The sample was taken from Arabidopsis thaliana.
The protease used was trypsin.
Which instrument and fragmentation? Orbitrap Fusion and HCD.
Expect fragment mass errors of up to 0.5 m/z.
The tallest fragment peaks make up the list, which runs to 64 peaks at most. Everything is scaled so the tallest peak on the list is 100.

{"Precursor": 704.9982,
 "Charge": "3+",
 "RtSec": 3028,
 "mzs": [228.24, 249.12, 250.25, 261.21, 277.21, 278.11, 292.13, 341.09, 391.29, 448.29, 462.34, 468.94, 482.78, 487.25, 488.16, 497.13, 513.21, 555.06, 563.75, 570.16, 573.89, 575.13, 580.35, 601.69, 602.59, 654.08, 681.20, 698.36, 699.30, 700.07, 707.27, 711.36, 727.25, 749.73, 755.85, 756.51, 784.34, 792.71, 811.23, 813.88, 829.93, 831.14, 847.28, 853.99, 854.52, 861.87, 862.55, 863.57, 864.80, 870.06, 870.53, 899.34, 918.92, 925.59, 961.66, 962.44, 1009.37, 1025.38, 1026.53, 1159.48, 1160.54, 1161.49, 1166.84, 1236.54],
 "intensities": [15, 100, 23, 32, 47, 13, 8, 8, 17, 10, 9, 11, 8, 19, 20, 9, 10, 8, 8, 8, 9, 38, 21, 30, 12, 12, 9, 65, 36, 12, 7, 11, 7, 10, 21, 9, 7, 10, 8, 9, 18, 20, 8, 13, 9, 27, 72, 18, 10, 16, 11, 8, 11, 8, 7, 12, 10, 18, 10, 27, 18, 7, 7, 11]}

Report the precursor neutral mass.
2111.973 Da, where the mass equals 3 times (m/z − 1.00728).

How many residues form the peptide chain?
It has 18 residues.

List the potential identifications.
YLNPDGM[Oxidation]FPNHIPNPENK
Posterior probability: 99%

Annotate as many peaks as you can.
a2+ (249.12) | y2+ (261.21) | b2+ (277.21) | b3+ (391.29) | y4+ (487.25) | b4+ (488.16) | y15+++ (575.13) | y10++ (580.35) | y11++ (654.08) | y6+ (698.36) | y6+ M+1 (699.30) | y12++ (727.25) | y13++ (755.85) | y15++ (861.87) | b15++ (862.55) | y16++ (918.92) | y10+ (1159.48) | y10+ M+1 (1160.54)

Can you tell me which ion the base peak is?
For m/z 249.12, the assignment is a2+: the first 2 residues (YL), charge 1+, minus CO.

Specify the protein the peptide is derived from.
phosphoglucomutase (alpha-D-glucose-1,6-bisphosphate-dependent) (AT9943_LOCUS5174, A0A7G2E3S3), residues 464 to 481; number of other genes with the same peptide: 3.

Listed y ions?
y2, y4, y6, y10, y11, y12, y13, y15 and y16.